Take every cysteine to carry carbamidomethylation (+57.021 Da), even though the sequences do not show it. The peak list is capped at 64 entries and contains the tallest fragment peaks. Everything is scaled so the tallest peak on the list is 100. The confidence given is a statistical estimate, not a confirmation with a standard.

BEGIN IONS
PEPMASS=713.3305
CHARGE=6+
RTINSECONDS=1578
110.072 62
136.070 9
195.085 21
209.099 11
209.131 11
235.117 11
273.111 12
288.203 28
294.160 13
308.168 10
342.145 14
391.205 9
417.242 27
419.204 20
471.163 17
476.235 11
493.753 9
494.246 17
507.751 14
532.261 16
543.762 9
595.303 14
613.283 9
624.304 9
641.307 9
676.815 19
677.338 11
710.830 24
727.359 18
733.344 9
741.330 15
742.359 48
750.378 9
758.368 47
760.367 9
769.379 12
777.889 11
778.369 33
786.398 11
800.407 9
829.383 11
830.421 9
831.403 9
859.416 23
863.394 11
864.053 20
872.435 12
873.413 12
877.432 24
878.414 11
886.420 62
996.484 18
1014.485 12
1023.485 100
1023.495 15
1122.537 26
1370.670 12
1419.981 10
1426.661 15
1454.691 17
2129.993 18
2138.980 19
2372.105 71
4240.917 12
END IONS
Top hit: EGLHGFHVHALGDTTNGCM[Oxidation]STGPHFNPAGHVHGAPEDEIR 0.90
Explained intensity: 61%
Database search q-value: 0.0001
Neutral mass: 4273.939 Da
Residues the ladder does not order: E1-G5, A10-D13, T14-C18, S20-H24, F25-H30, G33-A34, P35-D37, I39-R40
What each peak is: 110.072: imm. H | 288.203: y2 | 417.242: y3 | 419.204: b4-H2O | 494.246: b5 | 507.751: b9²⁺ | 641.307: b6 | 676.815: b13-H2O²⁺ | 727.359: b14-H2O²⁺ | 741.330: y6-NH3 | 742.359: y21³⁺ | 758.368: y6 | 760.367: b7-H2O | 777.889: b15-H2O²⁺ | 778.369: b7 | 859.416: b8-H2O | 863.394: b17-H2O²⁺ | 873.413: y16²⁺ | 877.432: b8 | 886.420: y8 | 996.484: b9-H2O | 1014.485: b9 | 1023.485: y9 | 1122.537: y10 | 1370.670: b13 | 2372.105: y22

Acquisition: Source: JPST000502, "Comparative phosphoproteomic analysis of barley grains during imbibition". The sample: organism: Hordeum vulgare; strain: Golden Promise; material: embryo; extract: phosphopeptide enrichment (HAMMOC, titania). Digestion was done with trypsin. Mass spectrometer: TripleTOF 5600.